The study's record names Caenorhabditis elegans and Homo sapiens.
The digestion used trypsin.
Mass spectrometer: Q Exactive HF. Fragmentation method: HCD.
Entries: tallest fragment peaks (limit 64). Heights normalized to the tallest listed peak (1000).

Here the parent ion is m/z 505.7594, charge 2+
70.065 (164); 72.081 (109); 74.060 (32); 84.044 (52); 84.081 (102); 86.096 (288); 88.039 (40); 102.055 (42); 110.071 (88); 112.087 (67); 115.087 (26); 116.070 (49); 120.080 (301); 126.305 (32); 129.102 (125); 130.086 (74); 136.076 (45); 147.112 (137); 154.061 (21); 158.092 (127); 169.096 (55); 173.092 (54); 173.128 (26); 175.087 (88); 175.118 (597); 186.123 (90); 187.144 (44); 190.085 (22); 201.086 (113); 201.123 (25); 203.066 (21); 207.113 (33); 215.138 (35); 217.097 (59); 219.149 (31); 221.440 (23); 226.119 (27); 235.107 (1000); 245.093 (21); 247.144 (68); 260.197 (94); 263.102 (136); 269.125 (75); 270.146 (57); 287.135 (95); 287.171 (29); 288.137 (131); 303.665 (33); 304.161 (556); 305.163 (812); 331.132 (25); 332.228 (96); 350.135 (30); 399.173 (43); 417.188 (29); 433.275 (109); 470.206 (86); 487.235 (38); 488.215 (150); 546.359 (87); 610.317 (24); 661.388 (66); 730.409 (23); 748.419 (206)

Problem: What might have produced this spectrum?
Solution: DFSDITK[Carbamidomethyl]K
Confidence: 0.90

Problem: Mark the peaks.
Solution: immonium T at 74.060, immonium K-17 at 84.081, immonium L/I at 86.096, a1 at 88.039, immonium F at 120.080, y1-18 at 129.102, y1-17 at 130.086, y1 at 147.112, a2 at 235.107, b2-18 at 245.093, b2 at 263.102, y2 at 332.228, b3 at 350.135, y3 at 433.275, y4 at 546.359, y5 at 661.388, y6-18 at 730.409, y6 at 748.419